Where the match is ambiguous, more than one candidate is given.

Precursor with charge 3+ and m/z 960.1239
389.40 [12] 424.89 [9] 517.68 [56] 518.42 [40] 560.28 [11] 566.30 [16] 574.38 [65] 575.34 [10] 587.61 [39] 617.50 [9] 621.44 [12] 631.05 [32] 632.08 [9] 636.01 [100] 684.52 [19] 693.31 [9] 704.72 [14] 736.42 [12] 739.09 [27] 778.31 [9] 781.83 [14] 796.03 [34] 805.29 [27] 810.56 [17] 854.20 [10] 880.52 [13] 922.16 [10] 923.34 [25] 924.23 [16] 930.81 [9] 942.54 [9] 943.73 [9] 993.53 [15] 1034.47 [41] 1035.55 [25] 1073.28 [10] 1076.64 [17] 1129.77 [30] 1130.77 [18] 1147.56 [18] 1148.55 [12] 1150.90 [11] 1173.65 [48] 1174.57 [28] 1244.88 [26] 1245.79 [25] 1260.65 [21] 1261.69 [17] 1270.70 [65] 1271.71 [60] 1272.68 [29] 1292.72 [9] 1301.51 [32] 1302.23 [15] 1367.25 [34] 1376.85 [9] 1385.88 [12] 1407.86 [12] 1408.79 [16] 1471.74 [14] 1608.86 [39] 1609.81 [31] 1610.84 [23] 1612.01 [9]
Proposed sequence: C[Pyro-carbamidomethyl]HREPNAADLLFSNPPPKDDTEIMK [0.70]
Measured neutral mass: 2877.350 Da
Interpreted peaks: b6++ (389.40); b7++ (424.89); b9++ (517.68); b4 (566.30); b10++ (574.38); y10++ (587.61); y5 (621.44); b11++ (631.05); y11++ (636.01); y12++ (693.31); b12++ (704.72); y6 or y13++ (736.42); b13-H2O++ (739.09); b14-H2O++ (796.03); b14++ (805.29); y16++ (923.34); b9 (1034.47); b9 13C (1035.55); y9 (1076.64); b20++ (1129.77); b10 (1147.56); b10 13C (1148.55); y10 (1173.65); y10 13C (1174.57); b22++ (1244.88); b11 (1260.65); b11 13C (1261.69); y11 (1270.70); y11 13C (1271.71); b23++ (1301.51); b12 (1407.86); y13 (1471.74); b14 (1608.86); b14 13C (1609.81)

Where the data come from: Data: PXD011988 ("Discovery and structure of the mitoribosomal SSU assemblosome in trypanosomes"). The sample comes from Trypanosoma brucei brucei TREU927. Affinity-purified small subunit assembly intermediate of the Trypanosoma brucei mitochondrial ribosome was analysed by LC-MS/MS to inventory mitoribosomal proteins and maturation factors. The inventory supported a cryo-EM structure. No comparison groups are designed. Sample conditions: strain: TREU927; material: affinity-purified mitoribosomal small subunit assembly intermediate. Protein digestion was performed with trypsin. The instrument was LTQ Orbitrap Elite. The fragment scans are low resolution (about ±0.5 m/z).